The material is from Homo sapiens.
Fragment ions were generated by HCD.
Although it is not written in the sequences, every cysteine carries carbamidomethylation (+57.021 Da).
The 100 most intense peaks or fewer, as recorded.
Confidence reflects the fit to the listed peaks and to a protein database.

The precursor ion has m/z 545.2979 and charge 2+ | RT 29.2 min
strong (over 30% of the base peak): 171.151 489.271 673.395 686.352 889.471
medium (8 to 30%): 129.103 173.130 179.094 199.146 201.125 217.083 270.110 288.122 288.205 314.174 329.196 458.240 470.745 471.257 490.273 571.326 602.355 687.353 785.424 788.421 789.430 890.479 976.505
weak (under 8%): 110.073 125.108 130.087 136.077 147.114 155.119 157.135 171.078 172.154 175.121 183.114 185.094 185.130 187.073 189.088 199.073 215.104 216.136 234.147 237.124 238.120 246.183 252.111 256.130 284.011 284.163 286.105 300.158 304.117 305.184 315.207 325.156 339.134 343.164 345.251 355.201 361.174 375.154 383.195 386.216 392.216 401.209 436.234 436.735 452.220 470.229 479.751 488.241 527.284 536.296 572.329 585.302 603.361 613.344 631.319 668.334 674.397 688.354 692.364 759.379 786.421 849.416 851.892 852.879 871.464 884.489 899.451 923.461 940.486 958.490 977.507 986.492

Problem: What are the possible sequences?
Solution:
* LSTDALPSASK: 0.99

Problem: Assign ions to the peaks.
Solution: 129.10: y1-H2O+; 130.09: y1-NH3+; 147.11: y1+; 157.14: internal-AL-CO; 171.08: internal-ST-H2O; 173.13: a2+; 183.11: b2-H2O+; 185.09: internal-PS; 185.13: internal-AL; 187.07: internal-DA; 189.09: internal-ST; 199.07: internal-TD-H2O; 201.13: b2+; 216.14: y2-H2O+; 217.08: internal-TD; 234.15: y2+; 238.12: internal-PSA-H2O; 256.13: internal-PSA; 270.11: internal-TDA-H2O; 284.16: b3-H2O+; 286.11: internal-STD-H2O; 288.12: internal-TDA; 300.16: internal-DAL; 304.12: internal-STD; 305.18: y3+; 343.16: internal-PSAS; 375.15: internal-STDA; 392.22: y4+; 401.21: internal-TDAL; 436.23: y9-H2O++; 436.74: y9-H2O++ isotope; 470.23: b5-H2O+; 471.26: y5-H2O+; 479.75: y10-H2O++; 488.24: b5+; 489.27: y5+; 490.27: y5+ isotope; 536.30: precursor-H2O++; 602.36: y6+; 603.36: y6+ isotope; 673.40: y7+; 674.40: y7+ isotope; 788.42: y8+; 789.43: y8+ isotope; 871.46: y9-H2O+; 889.47: y9+; 890.48: y9+ isotope; 958.49: y10-H2O+; 976.51: y10+; 977.51: y10+ isotope

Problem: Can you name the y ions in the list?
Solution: y1, y2, y3, y4, y5, y6, y7, y8, y9 and y10.

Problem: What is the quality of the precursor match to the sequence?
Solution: Calculated m/z: 545.2930; error: +9.1 ppm.

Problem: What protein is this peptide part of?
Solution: Histone chaperone ASF1A (ASF1A, Q9Y294), residues 174 to 184.

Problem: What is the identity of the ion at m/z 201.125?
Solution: m/z: 201.125 | Ion: b2+ | Description: the first 2 residues (LS), charge 1+